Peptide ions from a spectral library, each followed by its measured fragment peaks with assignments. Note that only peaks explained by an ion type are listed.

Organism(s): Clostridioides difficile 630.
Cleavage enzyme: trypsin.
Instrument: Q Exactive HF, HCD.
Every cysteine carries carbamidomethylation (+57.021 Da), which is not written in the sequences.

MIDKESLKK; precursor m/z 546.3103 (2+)
mz:104.053 h:0.19 annotation:imm(M)
mz:129.103 h:0.56 annotation:y1-H2O
mz:130.087 h:0.24 annotation:y1-NH3
mz:147.113 h:0.31 annotation:y1
mz:201.124 h:0.03 annotation:internal SL
mz:217.137 h:1.00 annotation:a2
mz:229.119 h:0.05 annotation:internal ID
mz:244.130 h:0.08 annotation:internal DK
mz:245.132 h:0.12 annotation:b2
mz:257.198 h:0.03 annotation:y2-H2O
mz:275.207 h:0.09 annotation:y2
mz:355.160 h:0.02 annotation:internal DKE-H2O
mz:360.160 h:0.06 annotation:b3
mz:366.734 h:0.02 annotation:y6++
mz:373.170 h:0.03 annotation:internal DKE
mz:388.291 h:0.02 annotation:y3
mz:424.248 h:0.09 annotation:y7++
mz:458.259 h:0.05 annotation:internal KESL
mz:460.204 h:0.03 annotation:internal DKES
mz:471.783 h:0.02 annotation:y8-H2O++
mz:475.324 h:0.09 annotation:y4
mz:480.790 h:0.14 annotation:y8++
mz:486.256 h:0.03 annotation:internal IDKE
mz:488.256 h:0.03 annotation:b4
mz:537.308 h:0.06 annotation:prec-H2O++
mz:586.355 h:0.07 annotation:y5-H2O
mz:599.288 h:0.05 annotation:b5-H2O
mz:604.368 h:0.14 annotation:y5
mz:617.299 h:0.07 annotation:b5
mz:704.335 h:0.06 annotation:b6
mz:732.462 h:0.16 annotation:y6
mz:789.418 h:0.03 annotation:a7
mz:799.406 h:0.04 annotation:b7-H2O
mz:817.414 h:0.08 annotation:b7
mz:829.480 h:0.06 annotation:y7-H2O
mz:830.464 h:0.03 annotation:y7-NH3
mz:847.489 h:0.65 annotation:y7
mz:945.511 h:0.05 annotation:b8
mz:960.574 h:0.15 annotation:y8
Estimated probability: 0.99

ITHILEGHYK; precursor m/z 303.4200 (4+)
mz:102.055 h:0.18 annotation:imm(E)
mz:110.072 h:1.00 annotation:imm(H)
mz:129.103 h:0.18 annotation:y1-H2O
mz:130.087 h:0.14 annotation:y1-NH3
mz:136.076 h:0.18 annotation:imm(Y)
mz:147.113 h:0.16 annotation:y1
mz:167.093 h:0.40 annotation:internal GH-CO
mz:195.088 h:0.56 annotation:internal GH
mz:199.182 h:0.20 annotation:internal IL-CO
mz:211.121 h:0.07 annotation:internal TH-CO
mz:215.140 h:0.04 annotation:b2
mz:221.104 h:0.14 annotation:internal TH-H2O
mz:223.156 h:0.21 annotation:internal HI-CO
mz:224.122 h:0.19 annotation:y3++
mz:227.177 h:0.03 annotation:internal IL
mz:239.114 h:0.80 annotation:internal TH
mz:251.150 h:0.12 annotation:internal HI
mz:252.632 h:0.17 annotation:y4++
mz:273.134 h:0.04 annotation:internal HY-CO
mz:292.165 h:0.04 annotation:y2-H2O
mz:301.129 h:0.11 annotation:internal HY
mz:306.119 h:0.11 annotation:internal EGH-H2O
mz:308.146 h:0.07 annotation:y5-H2O++
mz:310.176 h:0.30 annotation:y2
mz:324.131 h:0.17 annotation:internal EGH
mz:332.848 h:0.28 annotation:y8+++
mz:352.198 h:0.52 annotation:b3
mz:358.150 h:0.13 annotation:internal GHY
mz:364.234 h:0.04 annotation:internal HIL
mz:366.529 h:0.11 annotation:y9+++
mz:373.696 h:0.04 annotation:y6++
mz:437.214 h:0.04 annotation:internal LEGH
mz:447.235 h:0.09 annotation:y3
mz:465.282 h:0.09 annotation:b4
mz:487.191 h:0.08 annotation:internal EGHY
mz:504.256 h:0.30 annotation:y4
mz:615.291 h:0.13 annotation:y5-H2O
mz:633.299 h:0.37 annotation:y5
mz:746.381 h:0.33 annotation:y6
Estimated probability: 0.99

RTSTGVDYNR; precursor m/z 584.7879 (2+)
mz:112.087 h:0.09 annotation:imm(R-NH3)
mz:136.076 h:0.29 annotation:imm(Y)
mz:157.108 h:0.10 annotation:y1-H2O
mz:158.092 h:0.09 annotation:y1-NH3
mz:175.119 h:0.42 annotation:y1
mz:241.129 h:0.02 annotation:b2-NH3
mz:272.134 h:0.09 annotation:y2-NH3
mz:435.196 h:0.08 annotation:y3-NH3
mz:452.226 h:0.83 annotation:y3
mz:503.257 h:0.02 annotation:b5
mz:550.229 h:0.02 annotation:y4-NH3
mz:574.330 h:0.07 annotation:a6
mz:575.781 h:0.20 annotation:prec-H2O++
mz:576.278 h:0.81 annotation:prec-NH3++
mz:602.325 h:0.11 annotation:b6
mz:699.343 h:0.03 annotation:b7-H2O
mz:700.330 h:0.16 annotation:b7-NH3
mz:717.354 h:1.00 annotation:b7
mz:723.341 h:0.08 annotation:y6
mz:824.388 h:0.07 annotation:y7
mz:880.420 h:0.08 annotation:b8
mz:911.424 h:0.14 annotation:y8
mz:994.454 h:0.17 annotation:b9
mz:1012.469 h:0.23 annotation:y9
Estimated probability: 0.99

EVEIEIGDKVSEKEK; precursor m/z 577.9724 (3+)
mz:102.055 h:0.53 annotation:a1
mz:129.103 h:0.81 annotation:y1-H2O
mz:130.086 h:0.25 annotation:y1-NH3
mz:147.113 h:0.38 annotation:y1
mz:201.124 h:1.00 annotation:a2
mz:211.108 h:0.44 annotation:b2-H2O
mz:215.139 h:0.74 annotation:internal EI-CO
mz:225.124 h:0.17 annotation:internal EI-H2O
mz:229.119 h:0.19 annotation:b2
mz:243.134 h:0.41 annotation:internal EI
mz:258.144 h:0.21 annotation:y2-H2O
mz:276.155 h:0.19 annotation:y2
mz:340.152 h:0.32 annotation:b3-H2O
mz:354.168 h:0.10 annotation:internal EIE-H2O
mz:358.161 h:0.08 annotation:b3
mz:372.178 h:0.20 annotation:internal EIE
mz:404.250 h:0.13 annotation:y3
mz:424.248 h:0.14 annotation:y7++
mz:453.235 h:0.12 annotation:b4-H2O
mz:501.269 h:0.10 annotation:y9-H2O++
mz:510.273 h:0.55 annotation:y9++
mz:533.289 h:0.09 annotation:y4
mz:557.806 h:0.13 annotation:y10-H2O++
mz:566.814 h:0.70 annotation:y10++
mz:620.325 h:0.42 annotation:y5
mz:622.330 h:0.63 annotation:y11-H2O++
mz:631.336 h:0.76 annotation:y11++
mz:687.880 h:0.52 annotation:y12++
mz:719.395 h:0.31 annotation:y6
mz:743.395 h:0.42 annotation:y13-H2O++
mz:752.400 h:0.56 annotation:y13++
mz:847.488 h:0.20 annotation:y7
mz:962.509 h:0.10 annotation:y8
mz:1019.539 h:0.54 annotation:y9
mz:1132.633 h:0.20 annotation:y10
mz:1261.665 h:0.12 annotation:y11
Estimated probability: 0.99

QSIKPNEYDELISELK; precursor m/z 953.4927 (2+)
mz:129.102 h:1.00 annotation:y1-H2O
mz:130.086 h:0.11 annotation:y1-NH3
mz:136.076 h:0.07 annotation:imm(Y)
mz:147.113 h:0.15 annotation:y1
mz:198.088 h:0.18 annotation:b2-H2O
mz:199.071 h:0.03 annotation:b2-NH3
mz:216.098 h:0.17 annotation:b2
mz:242.186 h:0.18 annotation:y2-H2O
mz:260.196 h:0.25 annotation:y2
mz:311.172 h:0.29 annotation:b3-H2O
mz:329.182 h:0.23 annotation:b3
mz:341.145 h:0.04 annotation:internal PNE
mz:371.229 h:0.03 annotation:y3-H2O
mz:389.240 h:0.03 annotation:y3
mz:439.265 h:0.11 annotation:b4-H2O
mz:476.274 h:0.25 annotation:y4
mz:589.355 h:0.09 annotation:y5
mz:602.782 h:0.09 annotation:b10++
mz:619.236 h:0.03 annotation:internal PNEYD
mz:702.440 h:0.03 annotation:y6
mz:725.361 h:0.02 annotation:y12++
mz:748.280 h:0.03 annotation:internal PNEYDE
mz:780.903 h:0.02 annotation:y13-NH3++
mz:789.406 h:0.10 annotation:y13++
mz:831.480 h:0.12 annotation:y7
mz:845.945 h:0.03 annotation:y14++
mz:944.494 h:0.25 annotation:prec-H2O++
mz:944.983 h:0.38 annotation:prec-NH3++
mz:946.507 h:0.03 annotation:y8
mz:1058.475 h:0.04 annotation:b9-NH3
mz:1109.580 h:0.04 annotation:y9
mz:1187.533 h:0.03 annotation:b10-NH3
mz:1204.558 h:0.02 annotation:b10
mz:1300.588 h:0.04 annotation:b11-NH3
mz:1317.645 h:0.03 annotation:b11
mz:1352.667 h:0.04 annotation:y11
mz:1413.683 h:0.03 annotation:b12-NH3
mz:1431.696 h:0.05 annotation:y12-H2O
mz:1449.709 h:0.82 annotation:y12
mz:1577.779 h:0.04 annotation:y13
Estimated probability: 0.99

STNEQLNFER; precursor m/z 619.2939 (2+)
mz:102.055 h:0.03 annotation:imm(E)
mz:120.081 h:0.04 annotation:imm(F)
mz:161.093 h:0.30 annotation:a2
mz:171.077 h:0.26 annotation:b2-H2O
mz:175.119 h:0.52 annotation:y1
mz:189.088 h:0.33 annotation:b2
mz:216.099 h:0.25 annotation:internal TN
mz:226.083 h:0.19 annotation:internal NE-H2O
mz:244.093 h:0.30 annotation:internal NE
mz:285.119 h:0.06 annotation:b3-H2O
mz:303.131 h:0.05 annotation:b3
mz:304.161 h:0.20 annotation:y2
mz:354.140 h:0.03 annotation:internal NEQ-H2O
mz:372.151 h:0.11 annotation:internal NEQ
mz:414.163 h:0.06 annotation:b4-H2O
mz:432.172 h:0.11 annotation:b4
mz:434.203 h:0.03 annotation:y3-NH3
mz:451.232 h:0.27 annotation:y3
mz:548.249 h:0.12 annotation:y4-NH3
mz:565.274 h:0.78 annotation:y4
mz:678.358 h:1.00 annotation:y5
mz:788.404 h:0.05 annotation:y6-H2O
mz:789.386 h:0.18 annotation:y6-NH3
mz:806.414 h:0.91 annotation:y6
mz:917.452 h:0.14 annotation:y7-H2O
mz:918.438 h:0.06 annotation:y7-NH3
mz:935.460 h:0.54 annotation:y7
mz:1049.503 h:0.68 annotation:y8
Estimated probability: 0.99